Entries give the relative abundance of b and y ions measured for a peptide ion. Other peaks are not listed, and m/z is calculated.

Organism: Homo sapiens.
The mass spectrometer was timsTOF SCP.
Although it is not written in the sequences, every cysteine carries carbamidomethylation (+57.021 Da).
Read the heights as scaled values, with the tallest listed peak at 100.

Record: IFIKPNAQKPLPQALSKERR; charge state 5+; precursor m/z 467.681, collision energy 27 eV
331.220   24% "y2"
430.259   35% "y7++"
460.263   29% "y3"
494.288   31% "y8++"
520.816   28% "b9++"
542.815   72% "y9++"
569.343   9% "b10++"
588.358   28% "y4"
599.357   26% "y10++"
647.883   100% "y11++"
675.390   17% "y5"
711.931   53% "y12++"
738.440   29% "b13++"
775.960   29% "y13++"
788.474   11% "y6"
859.511   12% "y7"

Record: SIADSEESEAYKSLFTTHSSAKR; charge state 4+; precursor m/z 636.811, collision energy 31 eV
343.191   61% "y6++"
374.251   64% "y3"
387.187   79% "b4"
393.714   35% "y7++"
461.283   100% "y4"
517.773   83% "y9++"
548.315   97% "y5"
617.831   45% "y11++"
685.374   28% "y6"
763.410   49% "y13++"
786.422   55% "y7"
798.928   75% "y14++"
863.450   81% "y15++"
887.469   28% "y8"
906.966   42% "y16++"
1034.538   27% "y9"
1362.749   8% "y12"

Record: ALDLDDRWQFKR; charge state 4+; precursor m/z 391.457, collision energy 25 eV
303.214   37% "y2"
450.282   38% "y3"
460.764   49% "y6++"
518.278   66% "y7++"
575.791   100% "y8++"
578.341   16% "y4"
632.333   47% "y9++"
764.420   19% "y5"

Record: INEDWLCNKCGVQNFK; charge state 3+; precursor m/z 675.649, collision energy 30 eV
294.181   42% "y2"
357.177   20% "b3"
408.224   19% "y3"
426.705   54% "y7++"
490.753   77% "y8++"
536.283   8% "y4"
627.790   44% "y10++"
635.351   45% "y5"
658.283   30% "b5"
684.332   37% "y11++"
692.373   69% "y6"
777.371   100% "y12++"
834.885   61% "y13++"
852.403   16% "y7"
899.406   64% "y14++"
956.427   96% "y15++"
980.498   19% "y8"
1254.572   16% "y10"

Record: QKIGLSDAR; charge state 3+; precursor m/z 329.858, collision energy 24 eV
246.156   97% "y2"
281.153   54% "y5++"
361.183   60% "y3"
370.245   71% "b3"
427.266   55% "b4"
448.215   100% "y4"
561.299   32% "y5"
618.321   31% "y6"

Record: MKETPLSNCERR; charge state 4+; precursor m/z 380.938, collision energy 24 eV
260.143   35% "b2"
294.147   46% "b5++"
367.672   43% "y5++"
389.185   26% "b3"
411.188   100% "y6++"
460.263   22% "y3"
467.730   52% "y7++"
490.233   11% "b4"
516.256   81% "y8++"
566.780   40% "y9++"

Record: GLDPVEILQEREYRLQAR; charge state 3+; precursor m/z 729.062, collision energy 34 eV
286.140   49% "b3"
374.215   47% "y3"
383.193   60% "b4"
403.735   97% "y6++"
482.261   34% "b5"
487.299   60% "y4"
546.307   60% "y8++"
611.304   35% "b6"
643.400   18% "y5"
674.858   60% "y10++"
724.388   32% "b7"
731.400   38% "y11++"
787.942   61% "y12++"
849.944   54% "b14++"
852.463   69% "y13++"
901.997   90% "y14++"
950.524   100% "y15++"
1006.034   21% "b17++"
1008.037   49% "y16++"
1091.607   10% "y8"
1094.573   46% "b10"
1379.717   8% "b12"